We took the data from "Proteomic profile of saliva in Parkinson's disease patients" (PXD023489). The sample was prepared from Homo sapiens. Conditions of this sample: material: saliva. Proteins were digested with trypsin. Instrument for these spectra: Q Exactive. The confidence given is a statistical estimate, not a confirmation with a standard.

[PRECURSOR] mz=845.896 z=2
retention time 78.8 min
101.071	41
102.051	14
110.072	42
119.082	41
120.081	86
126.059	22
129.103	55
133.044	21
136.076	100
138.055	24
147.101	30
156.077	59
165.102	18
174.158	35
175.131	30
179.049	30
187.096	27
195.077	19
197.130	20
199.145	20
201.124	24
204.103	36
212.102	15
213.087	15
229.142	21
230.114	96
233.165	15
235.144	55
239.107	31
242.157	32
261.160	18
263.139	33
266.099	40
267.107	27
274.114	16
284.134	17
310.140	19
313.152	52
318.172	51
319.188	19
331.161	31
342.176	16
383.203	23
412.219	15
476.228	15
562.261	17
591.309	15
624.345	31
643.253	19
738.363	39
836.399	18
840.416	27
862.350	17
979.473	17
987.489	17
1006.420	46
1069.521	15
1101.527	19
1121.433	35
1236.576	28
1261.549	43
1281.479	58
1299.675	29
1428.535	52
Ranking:
1) TQTVC(+57.02)NFTDGALVQH [firm]
Molecular formula: C71H111N21O25S | Matched intensity: 34% | Neutral mass: 1689.777 Da
Fragment annotation: 101.071 -> imm. Q, 110.072 -> imm. H, 120.081 -> imm. F, 133.044 -> imm. C(cam), 156.077 -> y1, 212.102 -> b2-H2O, 213.087 -> b2-NH3, 230.114 -> b2, 267.107 -> y2-NH3, 284.134 -> y2, 313.152 -> b3-H2O, 331.161 -> b3, 383.203 -> y3, 412.219 -> b4-H2O, 624.345 -> y6, 840.416 -> y8, 987.489 -> y9, 1101.527 -> y10, 1261.549 -> y11